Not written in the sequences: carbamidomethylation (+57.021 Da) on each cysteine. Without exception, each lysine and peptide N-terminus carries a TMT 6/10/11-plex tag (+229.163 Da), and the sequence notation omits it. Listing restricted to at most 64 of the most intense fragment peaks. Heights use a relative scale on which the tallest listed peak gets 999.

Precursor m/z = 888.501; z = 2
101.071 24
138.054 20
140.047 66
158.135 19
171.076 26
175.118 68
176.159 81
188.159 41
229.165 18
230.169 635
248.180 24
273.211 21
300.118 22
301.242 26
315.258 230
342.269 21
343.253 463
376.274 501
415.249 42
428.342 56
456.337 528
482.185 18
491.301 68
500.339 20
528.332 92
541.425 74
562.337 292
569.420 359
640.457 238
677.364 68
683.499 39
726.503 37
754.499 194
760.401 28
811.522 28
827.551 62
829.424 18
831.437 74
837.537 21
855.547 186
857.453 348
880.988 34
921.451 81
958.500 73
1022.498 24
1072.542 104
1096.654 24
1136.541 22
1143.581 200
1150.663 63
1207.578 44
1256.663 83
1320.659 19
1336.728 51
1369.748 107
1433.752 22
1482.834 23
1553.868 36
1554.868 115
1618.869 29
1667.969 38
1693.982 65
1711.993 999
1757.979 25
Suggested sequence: ILIANTPM[Oxidation]DADK - 99%
Modifications: oxidation on M8
Elemental formula: C72[13C]8H136N16[15N]2O24S
Theoretical neutral mass: 1774.9905 Da
Bonds covered: 10 of 11
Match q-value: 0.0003
Order taken from the database: P7-M8
Peak annotations: 230.17 (tag ion); 456.34 (b2); 376.27 (y1); 343.25 (b1); 569.42 (b3); 857.45 (y6-CH4SO); 562.34 (y3); 640.46 (b4); 315.26 (a1); 1143.58 (y9-CH4SO); 754.50 (b5); 855.55 (b6); 1369.75 (y11-CH4SO); 1072.54 (y8-CH4SO); 1256.66 (y10-CH4SO); 921.45 (y6); 541.43 (a3); 958.50 (y7-CH4SO); 491.30 (y2); 677.36 (y4); 1150.66 (b9-CH4SO); 827.55 (a6); 428.34 (a2); 1336.73 (b11-CH4SO); 1207.58 (y9); 726.50 (a5); 760.40 (y5-CH4SO); 1022.50 (y7); 1136.54 (y8); 1433.75 (y11); 837.54 (b6-H2O); 1320.66 (y10)

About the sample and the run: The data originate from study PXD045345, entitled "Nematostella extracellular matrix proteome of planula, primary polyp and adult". Species of origin: Nematostella vectensis. Sample details: material: decellularized mesoglea (extracellular matrix). The proteins underwent trypsin digestion. MS instrument: Q Exactive.